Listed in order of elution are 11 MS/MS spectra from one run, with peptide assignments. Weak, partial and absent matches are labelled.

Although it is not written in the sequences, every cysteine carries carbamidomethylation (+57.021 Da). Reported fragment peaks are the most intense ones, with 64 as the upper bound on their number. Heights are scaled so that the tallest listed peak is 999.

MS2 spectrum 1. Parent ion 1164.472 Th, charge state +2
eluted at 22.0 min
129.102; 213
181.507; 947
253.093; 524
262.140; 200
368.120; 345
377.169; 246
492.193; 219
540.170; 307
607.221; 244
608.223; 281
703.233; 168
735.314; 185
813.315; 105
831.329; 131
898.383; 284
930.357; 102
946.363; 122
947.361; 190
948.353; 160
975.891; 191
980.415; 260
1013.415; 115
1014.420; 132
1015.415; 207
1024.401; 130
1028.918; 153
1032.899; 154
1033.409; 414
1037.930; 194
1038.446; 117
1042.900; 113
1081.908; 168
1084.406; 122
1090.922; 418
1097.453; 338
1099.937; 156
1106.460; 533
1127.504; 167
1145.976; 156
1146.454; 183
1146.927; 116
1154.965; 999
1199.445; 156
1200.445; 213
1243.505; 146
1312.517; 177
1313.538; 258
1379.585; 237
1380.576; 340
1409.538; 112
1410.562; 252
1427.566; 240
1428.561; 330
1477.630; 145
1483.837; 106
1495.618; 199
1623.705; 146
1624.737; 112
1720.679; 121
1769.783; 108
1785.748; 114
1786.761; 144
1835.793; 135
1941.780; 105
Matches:
1. MSGGRFDFDDGGAYCGGWEGGK at M+2, long shot
Fragment annotation:
1428.561: y14
898.383: b8
1013.415: b9
1313.538: b13
1033.409: b19²⁺
129.102: y1-H2O
1410.562: y14-H2O
1024.401: b19-H2O²⁺
1081.908: b21-NH3²⁺
1154.965: prec-NH3²⁺
1014.420: b9 13C
1015.415: b9 13C2

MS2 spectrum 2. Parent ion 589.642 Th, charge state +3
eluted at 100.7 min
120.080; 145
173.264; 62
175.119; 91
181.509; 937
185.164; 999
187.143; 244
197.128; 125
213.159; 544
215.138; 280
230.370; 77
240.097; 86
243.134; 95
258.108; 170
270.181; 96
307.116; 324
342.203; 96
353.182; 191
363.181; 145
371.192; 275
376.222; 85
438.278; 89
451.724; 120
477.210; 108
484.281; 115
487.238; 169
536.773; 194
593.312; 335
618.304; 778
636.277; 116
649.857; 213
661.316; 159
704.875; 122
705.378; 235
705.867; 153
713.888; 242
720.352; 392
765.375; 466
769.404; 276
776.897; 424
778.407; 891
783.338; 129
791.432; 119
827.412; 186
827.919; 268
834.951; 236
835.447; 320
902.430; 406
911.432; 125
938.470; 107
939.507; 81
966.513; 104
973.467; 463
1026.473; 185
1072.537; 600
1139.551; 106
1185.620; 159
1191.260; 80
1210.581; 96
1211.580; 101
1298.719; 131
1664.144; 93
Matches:
1. LTLTQAIDKFSADGMR, near certain
Molecular formula: C76H127N21O25S
Calculated mass: 1765.9033 Da
Explained intensity: 23%
Cleavages seen: 11 of 15
Protein's organism: Homo sapiens
Fragment annotation:
175.119: y1
363.181: y3
636.277: y6
783.338: y7
911.432: y8
1026.473: y9
1139.551: y10
1210.581: y11
720.352: y13²⁺
776.897: y14²⁺
827.412: y15²⁺
215.138: b2
661.316: y12-NH3²⁺
197.128: b2-H2O
484.281: b9-NH3²⁺
187.143: a2
120.080: Imm-F
827.919: y15²⁺ 13C
1211.580: y11 13C

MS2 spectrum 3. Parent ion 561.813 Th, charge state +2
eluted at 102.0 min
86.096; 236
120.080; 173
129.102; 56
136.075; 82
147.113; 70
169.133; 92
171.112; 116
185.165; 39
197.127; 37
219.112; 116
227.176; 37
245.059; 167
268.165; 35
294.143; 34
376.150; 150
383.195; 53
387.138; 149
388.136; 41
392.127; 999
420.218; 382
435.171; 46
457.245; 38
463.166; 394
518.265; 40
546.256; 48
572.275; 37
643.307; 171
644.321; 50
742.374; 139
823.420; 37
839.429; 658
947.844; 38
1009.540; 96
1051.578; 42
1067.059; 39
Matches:
1. LGLPVADYFK, near certain
Molecular formula: C55H83N11O14
Calculated mass: 1121.6121 Da
Explained intensity: 51%
Cleavages seen: 8 of 9
Protein's organism: Homo sapiens
Fragment annotation:
147.113: y1
457.245: y3
572.275: y4
643.307: y5
742.374: y6
839.429: y7
420.218: y7²⁺
1009.540: y9
171.112: b2
129.102: y1-H2O
169.133: internal PV-CO
197.127: internal PV
268.165: internal GLP
383.195: internal PVAD
546.256: internal PVADY
86.096: Imm-L/I
120.080: Imm-F
136.075: Imm-Y

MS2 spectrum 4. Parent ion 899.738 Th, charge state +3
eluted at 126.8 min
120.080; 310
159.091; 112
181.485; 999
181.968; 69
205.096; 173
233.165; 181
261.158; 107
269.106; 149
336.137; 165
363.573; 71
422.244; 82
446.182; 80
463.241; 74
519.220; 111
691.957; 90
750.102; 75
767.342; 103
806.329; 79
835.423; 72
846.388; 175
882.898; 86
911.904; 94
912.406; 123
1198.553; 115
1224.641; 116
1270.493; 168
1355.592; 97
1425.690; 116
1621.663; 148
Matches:
1. FISDKDASIVGFFDDSFSEAHSEF, toss-up
Fragment annotation:
519.220: y4
806.329: y7
1270.493: y11
1621.663: y14
261.158: b2
846.388: b8-H2O
233.165: a2
120.080: Imm-F

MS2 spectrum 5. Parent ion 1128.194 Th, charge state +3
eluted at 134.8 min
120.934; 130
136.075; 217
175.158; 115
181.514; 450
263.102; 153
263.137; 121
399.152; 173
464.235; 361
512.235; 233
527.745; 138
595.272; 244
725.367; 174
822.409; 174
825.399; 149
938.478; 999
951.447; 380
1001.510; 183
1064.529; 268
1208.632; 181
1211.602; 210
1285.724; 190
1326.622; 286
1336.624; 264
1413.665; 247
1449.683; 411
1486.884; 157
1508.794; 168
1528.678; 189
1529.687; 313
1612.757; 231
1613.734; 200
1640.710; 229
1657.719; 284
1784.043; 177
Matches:
1. TADGMVHLLPGDELYLEDSDFLENLMSTEK, near certain
Molecular formula: C147H228N34O53S2
Calculated mass: 3381.5632 Da
Explained intensity: 74%
Cleavages seen: 15 of 29
Protein's organism: Homo sapiens
Fragment annotation:
464.235: y4
595.272: y5
822.409: y7
951.447: y8
1064.529: y9
1211.602: y10
1326.622: y11
1413.665: y12
1528.678: y13
1657.719: y14
825.399: b8
938.478: b9
1336.624: b13
1449.683: b14
725.367: b14²⁺
1612.757: b15
1640.710: y14-NH3
263.102: internal DF
399.152: internal PGDE
512.235: internal PGDEL
136.075: Imm-Y
1529.687: y13 13C

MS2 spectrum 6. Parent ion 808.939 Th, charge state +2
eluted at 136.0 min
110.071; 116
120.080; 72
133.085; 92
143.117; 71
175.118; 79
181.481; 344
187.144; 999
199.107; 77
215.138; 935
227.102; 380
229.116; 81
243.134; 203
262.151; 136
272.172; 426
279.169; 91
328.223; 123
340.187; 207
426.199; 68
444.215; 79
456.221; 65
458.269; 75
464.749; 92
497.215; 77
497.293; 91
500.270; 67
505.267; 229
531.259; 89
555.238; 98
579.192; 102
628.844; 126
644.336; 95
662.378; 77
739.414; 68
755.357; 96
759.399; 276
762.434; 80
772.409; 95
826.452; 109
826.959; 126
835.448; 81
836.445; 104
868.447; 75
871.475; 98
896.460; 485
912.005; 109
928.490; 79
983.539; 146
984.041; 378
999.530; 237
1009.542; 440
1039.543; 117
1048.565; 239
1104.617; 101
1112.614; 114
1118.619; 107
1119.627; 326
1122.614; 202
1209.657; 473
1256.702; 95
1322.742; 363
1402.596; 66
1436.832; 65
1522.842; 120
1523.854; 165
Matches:
1. M[+15.9949]VGQVLGAVGALPEIF, very likely
Molecular formula: C74H121N17O21S
Calculated mass: 1615.8644 Da
Explained intensity: 15%
Cleavages seen: 9 of 15
Protein's organism: Homo sapiens
Fragment annotation:
279.169: y2
505.267: y4
531.259: b5
644.336: b6
772.409: b8
871.475: b9
928.490: b10
999.530: b11
1112.614: b12
1209.657: b13
120.080: Imm-F

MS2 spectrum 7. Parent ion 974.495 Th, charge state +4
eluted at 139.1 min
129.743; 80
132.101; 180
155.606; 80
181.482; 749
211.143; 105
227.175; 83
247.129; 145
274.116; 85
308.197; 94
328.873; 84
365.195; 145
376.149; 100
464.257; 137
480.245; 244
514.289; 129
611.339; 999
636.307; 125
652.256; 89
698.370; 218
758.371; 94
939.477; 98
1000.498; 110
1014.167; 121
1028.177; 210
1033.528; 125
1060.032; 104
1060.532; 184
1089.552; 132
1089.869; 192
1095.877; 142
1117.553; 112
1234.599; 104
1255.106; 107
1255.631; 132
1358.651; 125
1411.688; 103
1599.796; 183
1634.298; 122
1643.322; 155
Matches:
1. LNHVGDWGTQFGMLIAHLQDKFPDYLTVSPPIGDL, very likely
Molecular formula: C180H268N44O51S
Calculated mass: 3893.9451 Da
Explained intensity: 54%
Cleavages seen: 13 of 34
Protein's organism: Homo sapiens
Fragment annotation:
132.101: y1
247.129: y2
514.289: y5
611.339: y6
698.370: y7
365.195: b3
464.257: b4
636.307: b6
939.477: b17²⁺
1060.032: b19²⁺
1117.553: b20²⁺
1255.106: b22²⁺
1033.528: b27³⁺
1634.298: b29-NH3²⁺
211.143: internal PI
227.175: internal LI
308.197: internal PPI
376.149: internal PDY
480.245: internal PPIGD
1060.532: b19²⁺ 13C

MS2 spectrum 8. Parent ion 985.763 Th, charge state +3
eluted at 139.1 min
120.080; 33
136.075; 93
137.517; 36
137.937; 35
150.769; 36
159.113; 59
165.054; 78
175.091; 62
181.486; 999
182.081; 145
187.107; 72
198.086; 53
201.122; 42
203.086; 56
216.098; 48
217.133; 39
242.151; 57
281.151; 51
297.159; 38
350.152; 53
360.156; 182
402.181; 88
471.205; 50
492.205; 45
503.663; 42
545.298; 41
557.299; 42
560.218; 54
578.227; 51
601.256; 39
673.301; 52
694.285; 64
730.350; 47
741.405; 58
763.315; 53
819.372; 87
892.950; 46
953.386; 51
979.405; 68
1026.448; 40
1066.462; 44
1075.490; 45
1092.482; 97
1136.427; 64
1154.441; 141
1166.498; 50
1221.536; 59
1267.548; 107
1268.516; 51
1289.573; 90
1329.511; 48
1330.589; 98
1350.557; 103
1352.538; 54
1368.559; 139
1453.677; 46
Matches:
1. AMFESQSEDELTPFDMSIQCIQSVY, very likely
Molecular formula: C127H191N29O46S3
Calculated mass: 2954.2660 Da
Explained intensity: 27%
Cleavages seen: 6 of 24
Protein's organism: Homo sapiens
Fragment annotation:
182.081: y1
281.151: y2
203.086: b2
350.152: b3
694.285: b6
1368.559: b12
1136.427: b10-H2O
1350.557: b12-H2O
175.091: a2
360.156: internal PFD
402.181: internal IQC
492.205: internal FESQ
578.227: internal PFDMS
120.080: Imm-F
136.075: Imm-Y

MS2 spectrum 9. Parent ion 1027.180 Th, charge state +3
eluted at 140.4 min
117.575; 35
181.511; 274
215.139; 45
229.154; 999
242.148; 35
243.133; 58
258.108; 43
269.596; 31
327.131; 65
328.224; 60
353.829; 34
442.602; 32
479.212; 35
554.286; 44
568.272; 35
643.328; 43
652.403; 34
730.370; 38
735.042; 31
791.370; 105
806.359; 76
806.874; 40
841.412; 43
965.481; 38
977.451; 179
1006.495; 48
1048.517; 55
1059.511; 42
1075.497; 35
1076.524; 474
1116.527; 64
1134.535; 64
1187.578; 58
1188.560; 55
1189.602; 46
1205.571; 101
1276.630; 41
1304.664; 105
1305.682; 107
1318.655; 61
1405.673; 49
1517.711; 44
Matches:
1. ELLSEASFQEALQESIPDIQAHEWVPL, very likely
Molecular formula: C139H211N33O46
Calculated mass: 3078.5186 Da
Explained intensity: 45%
Cleavages seen: 9 of 26
Protein's organism: Homo sapiens
Fragment annotation:
229.154: y2
328.224: y3
1304.664: y11
243.133: b2
643.328: b6
730.370: b7
1134.535: b10
1205.571: b11
1318.655: b12
1189.602: y10-H2O
554.286: b5-H2O
1116.527: b10-H2O
215.139: a2
258.108: internal QE

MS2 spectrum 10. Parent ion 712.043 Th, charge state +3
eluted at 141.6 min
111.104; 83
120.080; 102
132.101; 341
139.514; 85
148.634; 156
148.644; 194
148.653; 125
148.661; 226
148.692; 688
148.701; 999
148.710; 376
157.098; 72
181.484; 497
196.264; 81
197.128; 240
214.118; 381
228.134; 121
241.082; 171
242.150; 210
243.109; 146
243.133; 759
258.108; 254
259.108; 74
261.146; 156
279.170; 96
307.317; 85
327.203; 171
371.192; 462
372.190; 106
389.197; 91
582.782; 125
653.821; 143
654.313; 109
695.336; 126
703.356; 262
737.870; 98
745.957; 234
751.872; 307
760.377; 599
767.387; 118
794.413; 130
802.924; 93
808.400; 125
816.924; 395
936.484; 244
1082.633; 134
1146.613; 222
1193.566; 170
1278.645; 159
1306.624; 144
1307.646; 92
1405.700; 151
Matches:
1. VNLSQDLEHQLQNIIQEL, near certain
Molecular formula: C92H152N26O32
Calculated mass: 2133.1066 Da
Explained intensity: 37%
Cleavages seen: 9 of 17
Protein's organism: Homo sapiens
Fragment annotation:
132.101: y1
261.146: y2
389.197: y3
214.118: b2
327.203: b3
582.782: b10²⁺
1405.700: b12
703.356: b12²⁺
760.377: b13²⁺
816.924: b14²⁺
243.133: y2-H2O
371.192: y3-H2O
751.872: b13-NH3²⁺
808.400: b14-NH3²⁺

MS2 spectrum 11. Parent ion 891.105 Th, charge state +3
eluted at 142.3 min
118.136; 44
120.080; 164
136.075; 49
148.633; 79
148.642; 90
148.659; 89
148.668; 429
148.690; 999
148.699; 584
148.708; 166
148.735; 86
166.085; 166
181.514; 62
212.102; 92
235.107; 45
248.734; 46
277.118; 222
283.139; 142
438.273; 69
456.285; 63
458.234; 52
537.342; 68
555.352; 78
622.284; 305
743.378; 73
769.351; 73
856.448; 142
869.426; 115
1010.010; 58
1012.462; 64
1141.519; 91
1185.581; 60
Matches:
1. NPALEAFLAQFSQLEDKFPGQSSF, very likely
Molecular formula: C123H179N29O38
Calculated mass: 2670.2966 Da
Explained intensity: 29%
Cleavages seen: 9 of 23
Protein's organism: Homo sapiens
Fragment annotation:
166.085: y1
622.284: y6
769.351: y7
1012.462: y9
1141.519: y10
212.102: b2
283.139: b3
743.378: b7
856.448: b8
235.107: y2-H2O
1185.581: b11-NH3
120.080: Imm-F

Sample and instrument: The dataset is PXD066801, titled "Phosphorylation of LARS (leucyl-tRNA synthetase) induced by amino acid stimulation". The biological material was derived from Homo sapiens. The enzyme used for digestion was trypsin. Instrument used: Orbitrap Eclipse.